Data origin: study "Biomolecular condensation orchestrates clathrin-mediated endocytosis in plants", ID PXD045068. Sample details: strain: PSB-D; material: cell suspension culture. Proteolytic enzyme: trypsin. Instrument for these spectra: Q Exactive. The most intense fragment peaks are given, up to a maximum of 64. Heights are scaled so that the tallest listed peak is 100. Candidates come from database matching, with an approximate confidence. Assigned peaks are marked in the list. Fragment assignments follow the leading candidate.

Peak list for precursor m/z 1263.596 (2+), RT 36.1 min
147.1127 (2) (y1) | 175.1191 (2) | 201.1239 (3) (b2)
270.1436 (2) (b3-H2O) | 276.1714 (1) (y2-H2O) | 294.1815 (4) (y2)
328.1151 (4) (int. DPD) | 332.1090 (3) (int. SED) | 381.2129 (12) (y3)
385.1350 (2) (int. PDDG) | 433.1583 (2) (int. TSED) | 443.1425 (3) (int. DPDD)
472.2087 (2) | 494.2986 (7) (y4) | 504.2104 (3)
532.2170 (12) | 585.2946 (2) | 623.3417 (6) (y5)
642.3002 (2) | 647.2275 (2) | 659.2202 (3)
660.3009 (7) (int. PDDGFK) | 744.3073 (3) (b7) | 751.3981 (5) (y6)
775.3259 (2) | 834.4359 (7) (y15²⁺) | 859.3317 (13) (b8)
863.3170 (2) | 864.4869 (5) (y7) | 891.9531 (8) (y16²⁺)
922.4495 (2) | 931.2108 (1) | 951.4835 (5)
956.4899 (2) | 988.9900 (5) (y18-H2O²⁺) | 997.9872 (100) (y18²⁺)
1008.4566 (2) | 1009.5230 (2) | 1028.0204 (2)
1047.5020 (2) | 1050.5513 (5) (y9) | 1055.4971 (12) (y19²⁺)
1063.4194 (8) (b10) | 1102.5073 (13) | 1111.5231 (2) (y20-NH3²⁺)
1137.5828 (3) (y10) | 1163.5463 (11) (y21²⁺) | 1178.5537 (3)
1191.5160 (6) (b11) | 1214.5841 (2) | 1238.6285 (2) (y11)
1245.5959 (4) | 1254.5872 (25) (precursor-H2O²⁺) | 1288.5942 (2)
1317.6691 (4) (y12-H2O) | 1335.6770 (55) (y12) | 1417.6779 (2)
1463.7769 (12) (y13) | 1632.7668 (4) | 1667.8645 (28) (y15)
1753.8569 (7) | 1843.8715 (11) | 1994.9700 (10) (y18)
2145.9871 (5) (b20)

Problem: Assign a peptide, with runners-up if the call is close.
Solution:
- VTSEDPDDGFKPTSGEIQELSFK, 99%

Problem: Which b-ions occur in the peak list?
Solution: b2, b7, b8, b10, b11 and b20.

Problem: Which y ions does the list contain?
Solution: y1, y2, y3, y4, y5, y6, y7, y9, y10, y11, y12, y13, y15, y16, y18, y19 and y21.

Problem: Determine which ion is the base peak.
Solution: m/z 997.9872: y18²⁺, the last 18 residues (PDDGFKPTSGEIQELSFK), charge 2+.